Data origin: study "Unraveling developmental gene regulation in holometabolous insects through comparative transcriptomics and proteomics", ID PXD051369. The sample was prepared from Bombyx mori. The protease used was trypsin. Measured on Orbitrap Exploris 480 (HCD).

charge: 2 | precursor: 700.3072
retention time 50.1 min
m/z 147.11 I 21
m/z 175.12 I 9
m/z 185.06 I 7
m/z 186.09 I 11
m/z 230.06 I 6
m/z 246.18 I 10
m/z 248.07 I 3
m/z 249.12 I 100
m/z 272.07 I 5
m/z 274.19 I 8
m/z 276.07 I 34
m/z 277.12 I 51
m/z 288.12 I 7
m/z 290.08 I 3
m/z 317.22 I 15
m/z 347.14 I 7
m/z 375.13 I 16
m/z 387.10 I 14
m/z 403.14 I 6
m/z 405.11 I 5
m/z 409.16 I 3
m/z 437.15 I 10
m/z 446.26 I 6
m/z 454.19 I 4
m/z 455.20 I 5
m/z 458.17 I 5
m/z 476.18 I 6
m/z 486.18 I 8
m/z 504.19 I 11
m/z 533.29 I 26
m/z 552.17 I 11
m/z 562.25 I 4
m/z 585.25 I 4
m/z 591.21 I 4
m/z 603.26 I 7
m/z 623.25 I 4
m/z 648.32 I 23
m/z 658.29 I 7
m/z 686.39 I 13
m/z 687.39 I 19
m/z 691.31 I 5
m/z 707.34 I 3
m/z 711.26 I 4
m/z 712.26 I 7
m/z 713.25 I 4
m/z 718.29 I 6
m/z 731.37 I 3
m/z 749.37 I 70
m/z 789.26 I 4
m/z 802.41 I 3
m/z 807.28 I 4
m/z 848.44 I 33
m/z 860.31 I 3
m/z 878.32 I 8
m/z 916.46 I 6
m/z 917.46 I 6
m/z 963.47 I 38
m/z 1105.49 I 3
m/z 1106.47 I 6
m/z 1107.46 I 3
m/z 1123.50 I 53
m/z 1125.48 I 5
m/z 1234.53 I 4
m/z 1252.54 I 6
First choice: FEC(+57.02)DVTDSEAVK (0.99)
Share of listed intensity explained: 74%
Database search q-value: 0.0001
Measured neutral mass: 1398.600 Da
Order not fixed by the main ion series: none
Interpreted peaks:
m/z 147.11 I 21 [y1]
m/z 175.12 I 9 [?]
m/z 185.06 I 7 [?]
m/z 186.09 I 11 [?]
m/z 230.06 I 6 [?]
m/z 246.18 I 10 [y2]
m/z 248.07 I 3 [internal C(+57.02)D-CO]
m/z 249.12 I 100 [a2]
m/z 272.07 I 5 [internal EC(+57.02)-H2O]
m/z 274.19 I 8 [?]
m/z 276.07 I 34 [internal C(+57.02)D]
m/z 277.12 I 51 [b2]
m/z 288.12 I 7 [internal SEA]
m/z 290.08 I 3 [internal EC(+57.02)]
m/z 317.22 I 15 [y3]
m/z 347.14 I 7 [?]
m/z 375.13 I 16 [internal C(+57.02)DV]
m/z 387.10 I 14 [internal EC(+57.02)D-H2O]
m/z 403.14 I 6 [internal DSEA]
m/z 405.11 I 5 [internal EC(+57.02)D]
m/z 409.16 I 3 [a3]
m/z 437.15 I 10 [b3]
m/z 446.26 I 6 [y4]
m/z 454.19 I 4 [?]
m/z 455.20 I 5 [?]
m/z 458.17 I 5 [?]
m/z 476.18 I 6 [internal C(+57.02)DVT]
m/z 486.18 I 8 [?]
m/z 504.19 I 11 [?]
m/z 533.29 I 26 [y5]
m/z 552.17 I 11 [b4]
m/z 562.25 I 4 [y10^2]
m/z 585.25 I 4 [?]
m/z 591.21 I 4 [?]
m/z 603.26 I 7 [?]
m/z 623.25 I 4 [?]
m/z 648.32 I 23 [y6]
m/z 658.29 I 7 [?]
m/z 686.39 I 13 [?]
m/z 687.39 I 19 [?]
m/z 691.31 I 5 [?]
m/z 707.34 I 3 [?]
m/z 711.26 I 4 [?]
m/z 712.26 I 7 [?]
m/z 713.25 I 4 [?]
m/z 718.29 I 6 [?]
m/z 731.37 I 3 [?]
m/z 749.37 I 70 [y7]
m/z 789.26 I 4 [?]
m/z 802.41 I 3 [?]
m/z 807.28 I 4 [?]
m/z 848.44 I 33 [y8]
m/z 860.31 I 3 [?]
m/z 878.32 I 8 [?]
m/z 916.46 I 6 [?]
m/z 917.46 I 6 [?]
m/z 963.47 I 38 [y9]
m/z 1105.49 I 3 [y10-H2O]
m/z 1106.47 I 6 [y10-NH3]
m/z 1107.46 I 3 [?]
m/z 1123.50 I 53 [y10]
m/z 1125.48 I 5 [?]
m/z 1234.53 I 4 [y11-H2O]
m/z 1252.54 I 6 [y11]